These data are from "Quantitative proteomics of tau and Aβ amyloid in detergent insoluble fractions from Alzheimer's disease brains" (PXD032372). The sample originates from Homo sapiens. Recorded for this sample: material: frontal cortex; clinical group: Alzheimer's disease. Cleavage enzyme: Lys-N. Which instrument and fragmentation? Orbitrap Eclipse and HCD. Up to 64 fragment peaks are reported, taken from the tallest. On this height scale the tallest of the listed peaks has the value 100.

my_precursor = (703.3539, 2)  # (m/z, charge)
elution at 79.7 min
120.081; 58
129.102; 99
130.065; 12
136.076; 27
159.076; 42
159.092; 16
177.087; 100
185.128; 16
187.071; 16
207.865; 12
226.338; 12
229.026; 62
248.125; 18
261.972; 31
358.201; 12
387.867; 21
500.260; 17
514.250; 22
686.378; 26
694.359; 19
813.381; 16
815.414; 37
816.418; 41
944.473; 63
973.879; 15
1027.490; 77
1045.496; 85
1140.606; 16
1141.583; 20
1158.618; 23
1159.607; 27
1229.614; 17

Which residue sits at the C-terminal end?
That is alanine (A).

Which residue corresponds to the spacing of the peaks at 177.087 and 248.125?
With a residue mass of 71.037, alanine (A) matches the gap of 71.038.

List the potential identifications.
KTIDDLEETLASA (confidence 0.99)

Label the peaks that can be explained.
y2-H2O (159.076), y2 (177.087), int. LA (185.128), y3 (248.125), b9-H2O²⁺ (514.250), b6 (686.378), parent-H2O²⁺ (694.359), b7 (815.414), b8 (944.473), b9-H2O (1027.490), b9 (1045.496), b10-NH3 (1141.583), b11 (1229.614)

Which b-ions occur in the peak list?
b6, b7, b8, b9 and b11.

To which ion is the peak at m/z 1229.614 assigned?
m/z: 1229.614 | Ion: b11 | Description: the first 11 residues (KTIDDLEETLA), charge 1+

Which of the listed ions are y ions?
y2 and y3.

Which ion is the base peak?
m/z 177.087 is identified as y2, representing the last 2 residues (SA), charge 1+.